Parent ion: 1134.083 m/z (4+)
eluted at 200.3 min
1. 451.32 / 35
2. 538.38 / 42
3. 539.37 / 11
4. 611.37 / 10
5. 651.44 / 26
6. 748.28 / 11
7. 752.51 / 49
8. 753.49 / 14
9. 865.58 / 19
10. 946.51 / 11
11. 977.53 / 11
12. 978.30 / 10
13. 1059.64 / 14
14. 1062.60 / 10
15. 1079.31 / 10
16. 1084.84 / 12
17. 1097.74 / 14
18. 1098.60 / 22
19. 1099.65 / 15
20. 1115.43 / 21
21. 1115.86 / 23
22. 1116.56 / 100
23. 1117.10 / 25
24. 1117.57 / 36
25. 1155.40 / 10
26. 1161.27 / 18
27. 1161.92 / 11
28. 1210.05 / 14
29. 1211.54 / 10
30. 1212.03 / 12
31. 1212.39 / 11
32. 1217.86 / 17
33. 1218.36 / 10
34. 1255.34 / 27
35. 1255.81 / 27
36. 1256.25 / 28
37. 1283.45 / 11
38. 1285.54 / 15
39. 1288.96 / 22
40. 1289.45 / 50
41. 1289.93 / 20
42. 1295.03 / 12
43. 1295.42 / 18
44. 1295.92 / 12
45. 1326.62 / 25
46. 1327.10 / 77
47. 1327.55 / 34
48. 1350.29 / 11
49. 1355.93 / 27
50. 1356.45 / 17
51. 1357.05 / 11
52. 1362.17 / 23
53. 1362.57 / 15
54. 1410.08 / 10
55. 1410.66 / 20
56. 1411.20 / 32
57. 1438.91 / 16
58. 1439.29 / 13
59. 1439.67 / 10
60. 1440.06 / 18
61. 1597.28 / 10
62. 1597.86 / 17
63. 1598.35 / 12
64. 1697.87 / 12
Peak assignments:
| m/z | ion |
|---|---|
| 451.32 | y1 +K[iTRAQ8plex] |
| 538.38 | y2 +S |
| 651.44 | y3 +L |
| 752.51 | y4 +T |
| 865.58 | y5 +L |
| 1285.54 | y18++ |
| 946.51 | b6 |
| 1597.28 | b24++ |
| 1062.60 | a8 |
| 539.37 | y2 M+1 |
| 753.49 | y4 M+1 |
Match: [iTRAQ8plex]-VDN[Deamidated]ALQSGNSQESVTEQDSK[iTRAQ8plex]DSTYSLSSTLTLSK[iTRAQ8plex] (confidence 20%); alternatively [iTRAQ8plex]-VDNALQ[Deamidated]SGNSQESVTEQDSK[iTRAQ8plex]DSTYSLSSTLTLSK[iTRAQ8plex] (confidence 15%); alternatively [iTRAQ8plex]-VDNALQSGNSQESVTEQ[Deamidated]DSK[iTRAQ8plex]DSTYSLSSTLTLSK[iTRAQ8plex] (confidence 15%)
Localization is not certain.
Observed mass: 4532.303 Da

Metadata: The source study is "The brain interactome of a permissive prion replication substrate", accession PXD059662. The sample was prepared from Mus musculus. Conditions of this sample: material: brain; treatment: in vivo formaldehyde crosslinking (transcardiac perfusion); extract: anti-PrP immunoprecipitation eluate (HuM-D18 Fab), tryptic peptides. Protease used: trypsin. Instrument: Orbitrap Fusion (fragmentation by CID). The fragment scans are low resolution (about ±0.5 m/z).